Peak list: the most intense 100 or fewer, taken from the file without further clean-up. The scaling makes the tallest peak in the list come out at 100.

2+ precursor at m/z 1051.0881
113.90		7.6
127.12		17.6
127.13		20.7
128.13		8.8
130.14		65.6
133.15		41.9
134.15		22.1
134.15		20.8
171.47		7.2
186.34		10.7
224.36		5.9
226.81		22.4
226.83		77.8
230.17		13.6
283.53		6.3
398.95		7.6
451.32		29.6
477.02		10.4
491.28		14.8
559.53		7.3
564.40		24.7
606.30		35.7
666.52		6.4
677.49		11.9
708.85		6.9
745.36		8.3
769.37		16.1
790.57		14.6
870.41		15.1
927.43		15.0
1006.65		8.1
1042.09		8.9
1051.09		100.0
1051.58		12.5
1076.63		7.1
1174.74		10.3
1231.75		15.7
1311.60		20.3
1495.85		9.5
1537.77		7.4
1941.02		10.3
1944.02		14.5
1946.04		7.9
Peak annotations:
ion	m/z
reporter ion	127.12
reporter ion	127.13
reporter ion	128.13
reporter ion	130.14
reporter ion	133.15
reporter ion	134.15
reporter ion	134.15
y1	451.32
b2	491.28
y2	564.40
b3	606.30
y3	677.49
b4	769.37
y4	790.57
b5	870.41
b6	927.43
y6	1006.65
prec-H2O^2+	1042.09
prec^2+	1051.09
y8	1174.74
y9	1231.75
b10	1311.60
y11	1495.85
b12	1537.77
Ranked matches:
1. (tmtpro)-ADDYTGPATDLLLK(tmtpro) [confident]
PTMs: a TMTpro tag on the N-terminus and a TMTpro tag on K14
Chemical formula: C82[13C]14H155N17[15N]4O30
Error: +0.8 ppm
Order not fixed by the main ion series: A1-D2, P7-A8, T9-D10

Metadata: Proteolytic enzyme: trypsin. Measured on Orbitrap Fusion Lumos.